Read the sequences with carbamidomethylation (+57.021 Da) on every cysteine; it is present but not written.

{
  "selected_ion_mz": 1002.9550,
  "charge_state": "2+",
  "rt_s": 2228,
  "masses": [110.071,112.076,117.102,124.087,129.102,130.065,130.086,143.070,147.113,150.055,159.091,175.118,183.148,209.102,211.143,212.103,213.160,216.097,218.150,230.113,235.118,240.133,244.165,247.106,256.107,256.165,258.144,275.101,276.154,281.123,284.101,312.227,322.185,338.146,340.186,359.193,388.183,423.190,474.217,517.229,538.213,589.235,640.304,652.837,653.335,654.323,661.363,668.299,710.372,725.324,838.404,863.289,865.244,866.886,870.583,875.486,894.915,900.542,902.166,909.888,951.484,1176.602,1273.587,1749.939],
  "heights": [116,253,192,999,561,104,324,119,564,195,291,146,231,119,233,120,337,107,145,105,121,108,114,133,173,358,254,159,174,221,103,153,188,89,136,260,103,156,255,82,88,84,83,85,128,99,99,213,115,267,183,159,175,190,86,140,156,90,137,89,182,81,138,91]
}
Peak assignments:
mz,ion
110.071,Imm-H
129.102,y1-18
130.086,y1-17
147.113,y1
159.091,Imm-W
258.144,y2-18
276.154,y2
340.186,internal PIE
359.193,y3-64
423.190,y3
474.217,y4-64
538.213,y4
640.304,a5
668.299,b5
725.324,b6
838.404,b7
951.484,b8
Match: [Formyl]-YPIEHGIITNWDDM[Oxidation]EK [90%]
Elemental formula: C89H129N21O30S
Precursor error: +1.0 ppm
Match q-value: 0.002
Neutral mass: 2003.895 Da

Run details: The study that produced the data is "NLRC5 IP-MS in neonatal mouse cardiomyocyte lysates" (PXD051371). Taxon: Mus musculus. The proteins had been digested by trypsin. The fragmentation method was HCD, and the measurements were made on Q Exactive HF.